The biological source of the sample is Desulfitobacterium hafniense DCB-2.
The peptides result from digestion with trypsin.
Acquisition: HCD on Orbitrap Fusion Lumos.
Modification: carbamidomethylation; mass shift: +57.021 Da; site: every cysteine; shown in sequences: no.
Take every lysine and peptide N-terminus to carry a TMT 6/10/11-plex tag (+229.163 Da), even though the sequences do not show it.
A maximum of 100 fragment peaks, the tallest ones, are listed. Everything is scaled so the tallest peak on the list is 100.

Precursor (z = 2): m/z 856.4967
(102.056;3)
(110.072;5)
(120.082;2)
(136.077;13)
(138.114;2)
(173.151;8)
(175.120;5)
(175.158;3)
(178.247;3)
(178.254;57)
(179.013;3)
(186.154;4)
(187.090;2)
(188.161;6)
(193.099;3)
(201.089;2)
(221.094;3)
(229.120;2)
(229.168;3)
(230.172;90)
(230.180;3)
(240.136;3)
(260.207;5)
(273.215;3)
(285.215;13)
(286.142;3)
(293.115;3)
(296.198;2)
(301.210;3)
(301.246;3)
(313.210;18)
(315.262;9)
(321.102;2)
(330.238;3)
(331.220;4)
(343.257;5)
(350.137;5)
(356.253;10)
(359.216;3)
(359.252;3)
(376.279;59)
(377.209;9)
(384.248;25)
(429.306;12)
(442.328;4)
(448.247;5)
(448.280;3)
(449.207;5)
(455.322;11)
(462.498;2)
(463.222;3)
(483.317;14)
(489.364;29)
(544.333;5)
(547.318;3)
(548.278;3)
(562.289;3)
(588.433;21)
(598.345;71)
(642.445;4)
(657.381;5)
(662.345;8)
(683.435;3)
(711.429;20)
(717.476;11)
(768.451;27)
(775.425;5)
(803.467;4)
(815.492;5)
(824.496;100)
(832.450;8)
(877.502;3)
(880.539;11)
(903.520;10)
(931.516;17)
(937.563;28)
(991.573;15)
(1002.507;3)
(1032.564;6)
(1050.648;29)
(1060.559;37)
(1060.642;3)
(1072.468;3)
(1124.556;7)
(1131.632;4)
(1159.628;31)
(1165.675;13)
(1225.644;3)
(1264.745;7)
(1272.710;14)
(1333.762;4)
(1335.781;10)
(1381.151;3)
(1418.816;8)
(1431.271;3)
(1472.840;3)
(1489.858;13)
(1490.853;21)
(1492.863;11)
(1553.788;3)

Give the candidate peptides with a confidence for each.
M[+15.9949]AVDLGYEVIK (99%)

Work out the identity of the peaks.
prec-CH4SO++: 824.496
whole tag: 230.172
b4-CH4SO: 598.345
y1: 376.279
b8-CH4SO: 1060.559
b9-CH4SO: 1159.628
y7: 1050.648
y2: 489.364
y6: 937.563
b6-CH4SO: 768.451
b2-CH4SO: 384.248
y3: 588.433
b5-CH4SO: 711.429
b7-CH4SO: 931.516
b10-CH4SO: 1272.710
b3-CH4SO: 483.317
y8: 1165.675
imm(Y): 136.077
y5: 880.539
y4: 717.476
y10: 1335.781
b1: 377.209
b4: 662.345
b6: 832.450
y9: 1264.745
b8: 1124.556
DLGY internal: 449.207
b2: 448.247
b5: 775.425
GYE internal: 350.137
AVD internal: 286.142
b3: 547.318
LGYE internal: 463.222
y1-NH3: 359.252
imm(E): 102.056